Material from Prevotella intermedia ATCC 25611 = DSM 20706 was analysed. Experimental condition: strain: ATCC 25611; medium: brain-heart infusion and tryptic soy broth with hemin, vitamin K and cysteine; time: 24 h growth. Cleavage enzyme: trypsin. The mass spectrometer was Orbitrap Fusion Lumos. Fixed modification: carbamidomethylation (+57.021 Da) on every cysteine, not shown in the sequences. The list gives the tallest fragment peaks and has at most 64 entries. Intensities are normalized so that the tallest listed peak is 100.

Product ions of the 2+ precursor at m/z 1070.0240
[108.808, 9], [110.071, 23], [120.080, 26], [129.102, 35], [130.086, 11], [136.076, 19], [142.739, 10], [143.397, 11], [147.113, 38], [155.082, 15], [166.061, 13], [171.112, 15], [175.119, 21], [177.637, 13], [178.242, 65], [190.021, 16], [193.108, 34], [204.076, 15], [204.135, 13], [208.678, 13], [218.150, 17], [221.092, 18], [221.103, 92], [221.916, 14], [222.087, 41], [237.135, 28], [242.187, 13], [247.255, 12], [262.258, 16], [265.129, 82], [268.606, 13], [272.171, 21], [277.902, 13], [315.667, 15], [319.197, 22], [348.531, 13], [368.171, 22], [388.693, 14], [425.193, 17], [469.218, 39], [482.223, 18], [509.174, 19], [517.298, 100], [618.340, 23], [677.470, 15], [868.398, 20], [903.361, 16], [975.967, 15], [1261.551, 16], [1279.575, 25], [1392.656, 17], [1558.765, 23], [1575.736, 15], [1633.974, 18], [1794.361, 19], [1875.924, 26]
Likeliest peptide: [Delta:H(2)C(2)]-THFGLGNDTYFIETPTTAK
Conf.: 0.50
Observed mass: 2138.033 Da
Peak annotations:
[108.808, 9] (n/a), [110.071, 23] (imm. H), [120.080, 26] (imm. F), [129.102, 35] (y1-H2O), [130.086, 11] (y1-NH3), [136.076, 19] (imm. Y), [142.739, 10] (n/a), [143.397, 11] (n/a), [147.113, 38] (y1), [155.082, 15] (n/a), [166.061, 13] (n/a), [171.112, 15] (n/a), [175.119, 21] (n/a), [177.637, 13] (n/a), [178.242, 65] (n/a), [190.021, 16] (n/a), [193.108, 34] (n/a), [204.076, 15] (n/a), [204.135, 13] (n/a), [208.678, 13] (n/a), [218.150, 17] (y2), [221.092, 18] (n/a), [221.103, 92] (n/a), [221.916, 14] (n/a), [222.087, 41] (n/a), [237.135, 28] (a2), [242.187, 13] (n/a), [247.255, 12] (n/a), [262.258, 16] (n/a), [265.129, 82] (b2), [268.606, 13] (n/a), [272.171, 21] (n/a), [277.902, 13] (n/a), [315.667, 15] (n/a), [319.197, 22] (y3), [348.531, 13] (n/a), [368.171, 22] (n/a), [388.693, 14] (n/a), [425.193, 17] (n/a), [469.218, 39] (b4), [482.223, 18] (n/a), [509.174, 19] (n/a), [517.298, 100] (y5), [618.340, 23] (y6), [677.470, 15] (n/a), [868.398, 20] (b8), [903.361, 16] (n/a), [975.967, 15] (n/a), [1261.551, 16] (b11-H2O), [1279.575, 25] (b11), [1392.656, 17] (b12), [1558.765, 23] (n/a), [1575.736, 15] (n/a), [1633.974, 18] (n/a), [1794.361, 19] (n/a), [1875.924, 26] (n/a)